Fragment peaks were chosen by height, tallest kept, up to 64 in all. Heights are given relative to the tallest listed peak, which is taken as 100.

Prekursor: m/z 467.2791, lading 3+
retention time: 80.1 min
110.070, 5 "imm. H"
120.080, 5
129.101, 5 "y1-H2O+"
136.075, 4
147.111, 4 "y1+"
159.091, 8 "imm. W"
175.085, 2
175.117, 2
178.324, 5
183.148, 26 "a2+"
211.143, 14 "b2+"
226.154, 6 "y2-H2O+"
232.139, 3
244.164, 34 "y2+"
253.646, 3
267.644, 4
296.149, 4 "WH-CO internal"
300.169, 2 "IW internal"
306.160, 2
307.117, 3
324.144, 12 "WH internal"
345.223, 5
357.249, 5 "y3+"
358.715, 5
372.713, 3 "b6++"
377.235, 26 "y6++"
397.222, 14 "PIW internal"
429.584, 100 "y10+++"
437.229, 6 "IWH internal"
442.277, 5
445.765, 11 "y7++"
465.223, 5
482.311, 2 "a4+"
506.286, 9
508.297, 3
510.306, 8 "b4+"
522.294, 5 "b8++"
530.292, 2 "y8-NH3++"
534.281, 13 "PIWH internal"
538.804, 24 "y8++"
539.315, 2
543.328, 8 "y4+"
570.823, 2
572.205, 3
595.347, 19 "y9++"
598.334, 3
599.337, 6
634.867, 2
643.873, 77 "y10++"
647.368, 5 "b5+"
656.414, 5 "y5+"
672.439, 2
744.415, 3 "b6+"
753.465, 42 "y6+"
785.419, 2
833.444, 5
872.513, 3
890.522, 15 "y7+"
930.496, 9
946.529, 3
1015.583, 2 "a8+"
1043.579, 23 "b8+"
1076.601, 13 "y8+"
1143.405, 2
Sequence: IPIWHPLWLPK - 0.99
Formula: C73H106N16O12
Calculated mass: 1398.8176 Da
Precursor mass error: -1.5 ppm
Explained intensity: 83%
Cleavages seen: 10 of 10
Stretches of unproven order: none

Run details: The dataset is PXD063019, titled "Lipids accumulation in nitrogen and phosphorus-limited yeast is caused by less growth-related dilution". Species listed for the study: Yarrowia lipolytica and Rhodotorula toruloides. Conditions of this sample: strain: IFO0880; material: cells; method: label-free data-dependent acquisition, Orbitrap Fusion Lumos. Proteins were digested with trypsin. Fragmentation = HCD.